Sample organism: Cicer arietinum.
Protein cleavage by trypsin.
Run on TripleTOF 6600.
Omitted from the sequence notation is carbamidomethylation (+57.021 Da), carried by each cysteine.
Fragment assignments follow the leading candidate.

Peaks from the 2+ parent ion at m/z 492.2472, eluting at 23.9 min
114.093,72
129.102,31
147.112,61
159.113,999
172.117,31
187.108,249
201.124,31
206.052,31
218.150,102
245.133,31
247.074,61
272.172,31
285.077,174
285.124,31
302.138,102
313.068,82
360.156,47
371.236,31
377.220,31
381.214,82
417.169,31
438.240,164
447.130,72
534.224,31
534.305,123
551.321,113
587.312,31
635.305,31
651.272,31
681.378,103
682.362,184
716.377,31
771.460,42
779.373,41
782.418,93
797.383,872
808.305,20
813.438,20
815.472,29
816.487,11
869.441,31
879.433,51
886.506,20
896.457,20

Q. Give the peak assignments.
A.
  147.112 y1+
  218.150 y2+
  381.214 y3+
  438.240 y4+
  551.321 y5+
  682.362 y6+
  797.383 y7+
  896.457 y8+
  187.108 b2+
  302.138 b3+
  129.102 y1-H2O+
  201.124 y2-NH3+
  779.373 y7-H2O+
  879.433 y8-NH3+
  159.113 a2+
  245.133 internal-MI
  247.074 internal-DM

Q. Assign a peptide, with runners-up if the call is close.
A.
* SVDMIGYAK: firm

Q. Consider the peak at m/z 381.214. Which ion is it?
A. m/z 381.214 represents y3+, namely the last 3 residues (YAK), charge 1+.

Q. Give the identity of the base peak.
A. The ion observed at m/z 159.113 is a2+. It represents the first 2 residues (SV), charge 1+, minus CO.

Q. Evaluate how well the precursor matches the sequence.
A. Calculation gives m/z 492.2470, hence an error of +0.5 ppm.

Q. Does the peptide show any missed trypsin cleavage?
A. Missed cleavages: none.